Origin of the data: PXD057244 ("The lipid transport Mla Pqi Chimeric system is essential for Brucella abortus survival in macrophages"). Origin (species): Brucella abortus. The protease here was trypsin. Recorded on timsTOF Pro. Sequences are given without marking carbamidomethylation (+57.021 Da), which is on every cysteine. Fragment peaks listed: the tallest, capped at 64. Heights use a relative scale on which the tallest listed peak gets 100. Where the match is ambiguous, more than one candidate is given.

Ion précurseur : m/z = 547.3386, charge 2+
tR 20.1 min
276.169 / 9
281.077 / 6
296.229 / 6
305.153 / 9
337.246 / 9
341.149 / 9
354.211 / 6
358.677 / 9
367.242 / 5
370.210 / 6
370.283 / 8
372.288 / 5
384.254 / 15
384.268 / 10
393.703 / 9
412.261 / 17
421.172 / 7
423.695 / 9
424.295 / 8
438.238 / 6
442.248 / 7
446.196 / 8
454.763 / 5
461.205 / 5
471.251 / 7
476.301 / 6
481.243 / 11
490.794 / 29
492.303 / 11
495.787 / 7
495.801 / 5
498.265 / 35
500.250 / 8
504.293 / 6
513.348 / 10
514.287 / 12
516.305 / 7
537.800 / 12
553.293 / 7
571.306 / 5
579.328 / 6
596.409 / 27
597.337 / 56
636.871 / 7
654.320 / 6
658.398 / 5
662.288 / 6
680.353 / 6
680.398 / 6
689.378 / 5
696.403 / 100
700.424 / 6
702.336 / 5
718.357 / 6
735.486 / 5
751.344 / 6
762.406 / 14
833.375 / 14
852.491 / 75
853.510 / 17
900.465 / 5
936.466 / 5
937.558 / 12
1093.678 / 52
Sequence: LKGVVVPPER
How sure: 0.99
Molecular formula: C50H88N14O13; Bonds covered: 5 of 9; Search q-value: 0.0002; From protein: 3-phosphoshikimate 1-carboxyvinyltransferase (aroA, P0C100); Protein positions: 311-320; Organism: Brucella abortus
Marked peaks: y4-NH3 at 481.243, y9(2+) at 490.794, y4 at 498.265, y5-H2O at 579.328, b6 at 596.409, y5 at 597.337, y6 at 696.403, y8 at 852.491